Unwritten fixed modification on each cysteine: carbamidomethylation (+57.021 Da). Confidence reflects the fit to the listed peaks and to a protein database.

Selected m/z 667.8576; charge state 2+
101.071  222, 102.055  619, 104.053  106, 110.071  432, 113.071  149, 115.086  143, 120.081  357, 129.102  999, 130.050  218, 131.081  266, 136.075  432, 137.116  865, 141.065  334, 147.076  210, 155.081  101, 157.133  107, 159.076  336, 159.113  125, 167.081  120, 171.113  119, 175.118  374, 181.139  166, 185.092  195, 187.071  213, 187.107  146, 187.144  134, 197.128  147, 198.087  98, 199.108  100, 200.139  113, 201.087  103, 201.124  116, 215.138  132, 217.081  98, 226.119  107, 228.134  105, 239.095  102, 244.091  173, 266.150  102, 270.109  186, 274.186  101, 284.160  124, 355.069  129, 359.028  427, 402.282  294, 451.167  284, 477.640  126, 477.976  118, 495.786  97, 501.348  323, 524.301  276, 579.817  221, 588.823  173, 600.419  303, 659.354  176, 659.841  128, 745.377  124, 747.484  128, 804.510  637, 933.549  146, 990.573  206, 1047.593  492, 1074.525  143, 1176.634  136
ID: GTEGGEGFVVKVR
Confidence: 99%
Molecular formula: C58H95N17O19
Theoretical neutral mass: 1333.6990 Da
Mass error: +1.2 ppm
Backbone bonds with an ion: 11 of 12
Source protein: Heterogeneous nuclear ribonucleoprotein H (HNRNPH1, P31943)
Species: Homo sapiens
Assigned peaks: 102.055 -> imm E, 120.081 -> imm F, 131.081 -> a2, 141.065 -> b2-H2O, 159.076 -> b2, 175.118 -> y1, 244.091 -> internal EGG, 270.109 -> b3-H2O, 274.186 -> y2, 402.282 -> y3, 495.786 -> y9^2, 501.348 -> y4, 524.301 -> y10^2, 579.817 -> y11-H2O^2, 588.823 -> y11^2, 600.419 -> y5, 747.484 -> y6, 804.510 -> y7, 933.549 -> y8, 990.573 -> y9, 1047.593 -> y10, 1176.634 -> y11

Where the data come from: This sample is of Homo sapiens origin. Experimental condition: material: cell lysate; method: SILAC, Q Exactive; silac pair: MCF-10A vs MCF-7. How were the ions fragmented? By HCD.